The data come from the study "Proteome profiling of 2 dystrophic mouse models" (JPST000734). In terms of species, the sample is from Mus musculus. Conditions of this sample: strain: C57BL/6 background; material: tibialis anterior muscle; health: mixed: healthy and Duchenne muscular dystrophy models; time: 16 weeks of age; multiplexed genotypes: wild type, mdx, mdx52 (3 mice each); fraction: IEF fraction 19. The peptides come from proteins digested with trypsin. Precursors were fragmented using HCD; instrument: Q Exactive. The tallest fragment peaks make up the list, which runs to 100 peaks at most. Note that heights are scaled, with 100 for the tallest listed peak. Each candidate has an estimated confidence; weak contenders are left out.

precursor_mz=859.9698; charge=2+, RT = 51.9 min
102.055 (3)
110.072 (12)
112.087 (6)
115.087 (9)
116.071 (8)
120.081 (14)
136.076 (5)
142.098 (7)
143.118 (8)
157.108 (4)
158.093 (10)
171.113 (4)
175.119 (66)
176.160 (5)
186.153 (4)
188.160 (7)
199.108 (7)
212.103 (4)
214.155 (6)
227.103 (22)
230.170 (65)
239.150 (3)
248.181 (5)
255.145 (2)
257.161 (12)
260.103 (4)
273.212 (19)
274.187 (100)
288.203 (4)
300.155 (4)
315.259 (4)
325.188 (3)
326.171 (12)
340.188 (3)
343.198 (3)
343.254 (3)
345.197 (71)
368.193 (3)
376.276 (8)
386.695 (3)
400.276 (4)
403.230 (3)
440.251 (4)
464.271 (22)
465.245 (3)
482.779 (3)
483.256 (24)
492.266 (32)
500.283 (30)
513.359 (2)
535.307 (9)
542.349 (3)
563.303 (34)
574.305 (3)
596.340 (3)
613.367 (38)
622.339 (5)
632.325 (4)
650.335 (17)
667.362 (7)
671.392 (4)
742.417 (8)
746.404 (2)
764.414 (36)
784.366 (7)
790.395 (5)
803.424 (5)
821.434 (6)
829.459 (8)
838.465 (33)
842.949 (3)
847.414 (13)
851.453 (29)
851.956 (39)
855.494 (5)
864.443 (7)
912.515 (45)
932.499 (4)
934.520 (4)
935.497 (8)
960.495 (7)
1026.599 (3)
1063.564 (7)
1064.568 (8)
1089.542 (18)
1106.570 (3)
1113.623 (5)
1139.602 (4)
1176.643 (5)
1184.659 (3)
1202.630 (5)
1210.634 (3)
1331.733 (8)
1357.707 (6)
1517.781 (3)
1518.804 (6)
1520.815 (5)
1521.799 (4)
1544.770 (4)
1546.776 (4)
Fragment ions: 175.119 -> y_1, 274.187 -> y_2, 403.230 -> y_3, 500.283 -> y_4, 613.367 -> y_5, 742.417 -> y_6, 855.494 -> y_7, 912.515 -> y_8, 535.307 -> y_9²⁺, 345.197 -> b_1, 492.266 -> b_2, 563.303 -> b_3, 650.335 -> b_4, 864.443 -> b_6, 1106.570 -> b_8, 157.108 -> y_1-H2O, 158.093 -> y_1-NH3, 257.161 -> y_2-NH3, 483.256 -> y_4-NH3, 596.340 -> y_5-NH3, 838.465 -> y_7-NH3, 1139.602 -> y_10-NH3, 1210.634 -> y_11-NH3, 1357.707 -> y_12-NH3, 632.325 -> b_4-H2O, 790.395 -> b_5-NH3, 847.414 -> b_6-NH3, 960.495 -> b_7-NH3, 1089.542 -> b_8-NH3, 1202.630 -> b_9-NH3, 464.271 -> a_2, 622.339 -> a_4, 851.453 -> p-NH3²⁺, 143.118 -> GI-CO internal, 171.113 -> GI internal, 199.108 -> PE-CO internal, 227.103 -> PE internal, 300.155 -> GIE internal, 326.171 -> PEV internal, 340.188 -> EIP internal, 102.055 -> imm. E, 112.087 -> imm. R-NH3, 120.081 -> imm. F, 230.170 -> intact tag, 851.956 -> p-NH3²⁺ isotope
Candidate: [+229.1629]-DFASR[+0.9840]GIEIPEVR (0.80); alternatively something else (0.20)
Neutral mass: 1717.925 Da